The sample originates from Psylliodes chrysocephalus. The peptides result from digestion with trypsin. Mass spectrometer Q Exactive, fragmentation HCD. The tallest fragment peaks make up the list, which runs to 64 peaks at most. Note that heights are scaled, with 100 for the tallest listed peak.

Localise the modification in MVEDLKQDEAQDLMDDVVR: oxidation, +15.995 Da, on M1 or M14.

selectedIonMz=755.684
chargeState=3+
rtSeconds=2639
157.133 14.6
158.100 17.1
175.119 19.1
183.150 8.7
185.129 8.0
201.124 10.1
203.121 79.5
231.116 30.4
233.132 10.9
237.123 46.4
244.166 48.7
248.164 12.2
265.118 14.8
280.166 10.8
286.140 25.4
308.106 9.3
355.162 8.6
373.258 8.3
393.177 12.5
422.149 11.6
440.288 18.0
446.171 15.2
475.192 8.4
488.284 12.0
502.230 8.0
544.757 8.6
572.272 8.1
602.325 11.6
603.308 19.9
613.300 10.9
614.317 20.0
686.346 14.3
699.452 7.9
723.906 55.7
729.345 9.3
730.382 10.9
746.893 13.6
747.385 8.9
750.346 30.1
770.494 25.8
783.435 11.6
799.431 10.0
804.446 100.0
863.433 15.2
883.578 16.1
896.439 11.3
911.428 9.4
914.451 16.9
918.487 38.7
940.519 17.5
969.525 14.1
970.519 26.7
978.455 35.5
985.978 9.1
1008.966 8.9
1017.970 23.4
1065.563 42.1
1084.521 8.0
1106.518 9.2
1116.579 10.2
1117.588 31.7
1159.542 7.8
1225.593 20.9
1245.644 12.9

The modification sits at M14, so the peptide is MVEDLKQDEAQDLM[Oxidation]DDVVR. The ions b2 at 231.116, y6 at 750.346 and y8 at 978.455 fit M14 and not M1.

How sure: confident
Fragment ions:
a2: 203.121
y8: 978.455
b2: 231.116
y6: 750.346
y17²⁺: 1017.970
y5: 603.308
y1: 175.119
y7: 863.433
y6-CH4SO: 686.346
y4: 488.284
y7-CH4SO: 799.431
y9: 1106.518
y17-CH4SO²⁺: 985.978
y17-H2O²⁺: 1008.966
b9²⁺: 544.757
b4: 475.192
y3: 373.258
b10: 1159.542